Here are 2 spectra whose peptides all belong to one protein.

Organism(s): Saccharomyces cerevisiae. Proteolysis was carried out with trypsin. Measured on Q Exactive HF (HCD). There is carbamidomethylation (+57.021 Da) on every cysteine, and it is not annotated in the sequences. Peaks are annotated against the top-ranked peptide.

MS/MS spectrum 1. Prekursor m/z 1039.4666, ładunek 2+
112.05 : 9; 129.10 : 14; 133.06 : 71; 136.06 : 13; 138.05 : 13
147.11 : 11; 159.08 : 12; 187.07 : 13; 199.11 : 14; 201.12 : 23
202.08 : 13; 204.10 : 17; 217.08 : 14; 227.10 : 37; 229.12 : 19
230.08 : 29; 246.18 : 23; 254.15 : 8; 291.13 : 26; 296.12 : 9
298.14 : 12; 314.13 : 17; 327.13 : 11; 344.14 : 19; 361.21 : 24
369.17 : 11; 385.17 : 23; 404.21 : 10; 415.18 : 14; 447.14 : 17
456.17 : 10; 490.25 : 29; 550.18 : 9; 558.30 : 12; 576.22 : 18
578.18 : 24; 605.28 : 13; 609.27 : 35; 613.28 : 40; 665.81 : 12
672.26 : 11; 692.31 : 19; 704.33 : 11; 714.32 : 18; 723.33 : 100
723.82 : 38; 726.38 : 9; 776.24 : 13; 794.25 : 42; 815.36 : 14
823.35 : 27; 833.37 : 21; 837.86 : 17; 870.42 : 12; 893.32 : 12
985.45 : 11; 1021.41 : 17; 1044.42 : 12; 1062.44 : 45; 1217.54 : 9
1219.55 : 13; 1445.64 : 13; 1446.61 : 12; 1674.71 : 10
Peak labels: {"133.06": "y1", "204.10": "y2", "291.13": "y3", "404.21": "y4", "230.08": "b2", "327.13": "b3", "456.17": "b4", "1062.44": "b9", "1446.61": "b13", "1674.71": "b15", "837.86": "b15++", "187.07": "y2-NH3", "1044.42": "b9-H2O", "202.08": "a2", "296.12": "int(PES-H2O)", "314.13": "int(PES)", "344.14": "int(DLD)", "385.17": "int(PTAD)", "415.18": "int(ADLD)", "613.28": "int(PTADLD)", "704.33": "int(PESFDK)"}
Proposed peptide: NDPESFDKEPTADLDISAN, probability 0.99

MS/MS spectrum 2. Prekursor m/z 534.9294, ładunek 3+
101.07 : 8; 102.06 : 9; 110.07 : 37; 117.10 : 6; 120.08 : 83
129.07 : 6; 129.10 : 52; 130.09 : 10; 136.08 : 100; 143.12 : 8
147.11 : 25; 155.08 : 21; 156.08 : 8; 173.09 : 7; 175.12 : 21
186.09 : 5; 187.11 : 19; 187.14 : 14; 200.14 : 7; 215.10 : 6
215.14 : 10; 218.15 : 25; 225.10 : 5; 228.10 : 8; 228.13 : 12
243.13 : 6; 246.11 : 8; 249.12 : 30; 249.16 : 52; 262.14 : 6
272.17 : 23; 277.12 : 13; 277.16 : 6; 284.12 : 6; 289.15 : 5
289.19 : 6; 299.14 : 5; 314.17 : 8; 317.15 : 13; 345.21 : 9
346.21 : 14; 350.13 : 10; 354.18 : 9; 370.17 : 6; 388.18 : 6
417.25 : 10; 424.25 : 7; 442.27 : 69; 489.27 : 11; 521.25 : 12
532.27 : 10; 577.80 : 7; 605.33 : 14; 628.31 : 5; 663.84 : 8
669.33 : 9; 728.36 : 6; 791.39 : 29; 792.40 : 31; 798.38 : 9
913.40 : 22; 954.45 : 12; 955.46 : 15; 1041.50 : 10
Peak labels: {"175.12": "y1", "417.25": "y3", "532.27": "y4", "669.33": "y5", "798.38": "y6", "913.40": "y7", "1041.50": "y8", "521.25": "y8++", "577.80": "y9++", "628.31": "y10++", "663.84": "y11++", "728.36": "y12++", "277.12": "b2", "249.12": "a2", "102.06": "E immonium", "110.07": "H immonium", "120.08": "F immonium"}
Proposed peptide: FEATLKDEHDLER, probability 0.99

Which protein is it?
Eukaryotic translation initiation factor 3 subunit C (NIP1, P32497).

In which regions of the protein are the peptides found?
NDPESFDKEPTADLDISAN (218-236), FEATLKDEHDLER (415-427).

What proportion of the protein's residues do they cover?
Of 812 residues, they cover 32 (4%).